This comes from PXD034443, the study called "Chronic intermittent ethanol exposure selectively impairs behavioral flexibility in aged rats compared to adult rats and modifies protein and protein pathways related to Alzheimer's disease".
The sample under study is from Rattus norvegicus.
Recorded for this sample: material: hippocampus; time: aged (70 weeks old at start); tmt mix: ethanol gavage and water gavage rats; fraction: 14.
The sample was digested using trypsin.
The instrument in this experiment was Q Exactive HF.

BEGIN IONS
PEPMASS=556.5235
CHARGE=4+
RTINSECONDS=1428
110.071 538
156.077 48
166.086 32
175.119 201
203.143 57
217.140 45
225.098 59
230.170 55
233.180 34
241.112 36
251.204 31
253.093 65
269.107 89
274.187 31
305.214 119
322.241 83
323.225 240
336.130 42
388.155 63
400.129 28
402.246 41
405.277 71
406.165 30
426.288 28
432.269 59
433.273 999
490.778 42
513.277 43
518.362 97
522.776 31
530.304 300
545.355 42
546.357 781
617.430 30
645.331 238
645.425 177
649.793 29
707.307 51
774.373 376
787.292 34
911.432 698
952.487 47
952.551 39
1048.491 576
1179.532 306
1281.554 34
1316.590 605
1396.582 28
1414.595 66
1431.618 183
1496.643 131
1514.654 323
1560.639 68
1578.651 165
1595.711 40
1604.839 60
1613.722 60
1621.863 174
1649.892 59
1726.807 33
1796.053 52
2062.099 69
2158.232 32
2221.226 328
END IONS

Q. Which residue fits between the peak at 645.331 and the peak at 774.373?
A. The gap is 129.042, which matches glutamate (E), residue mass 129.043.

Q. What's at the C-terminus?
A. Arginine, i.e. R.

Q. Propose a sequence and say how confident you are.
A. (+304.21)-QLVM(+15.99)N(+0.98)HMHHEDQQVR (95%)

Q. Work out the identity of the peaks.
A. 110.071 = immonium H, 175.119 = y_1, 225.098 = internal-N(+0.98)H-CO, 241.112 = internal-HM-CO, 253.093 = internal-N(+0.98)H, 269.107 = internal-HM, 274.187 = y_2, 305.214 = tag ion, 400.129 = internal-M(+15.99)N(+0.98)H, 402.246 = y_3, 405.277 = a_1, 406.165 = internal-HMH, 433.273 = b_1, 513.277 = y_4-NH3, 518.362 = a_2, 522.776 = b_6++, 530.304 = y_4, 546.357 = b_2, 617.430 = a_3, 645.331 = y_5, 645.425 = b_3, 649.793 = y_10-H2O++, 707.307 = y_11-H2O++, 774.373 = y_6, 911.432 = y_7, 1048.491 = y_8, 1179.532 = y_9, 1316.590 = y_10, 1414.595 = y_11-NH3, 1431.618 = y_11, 1514.654 = y_12-CH4SO, 1560.639 = y_12-H2O, 1578.651 = y_12, 1613.722 = y_13-CH4SO, 1726.807 = y_14-CH4SO

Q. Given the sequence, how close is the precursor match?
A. With a calculated m/z of 556.5234, the error comes to +0.2 ppm.

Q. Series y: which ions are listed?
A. y1, y2, y3, y4, y5, y6, y7, y8, y9, y10, y11 and y12.

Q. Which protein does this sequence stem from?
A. V-type proton ATPase subunit H (Atp6v1h, A0A8I5ZWI2), residues 435 to 449.

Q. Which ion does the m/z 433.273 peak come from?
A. Identity of m/z 433.273: b_1 - the first residue (Q), charge 1+.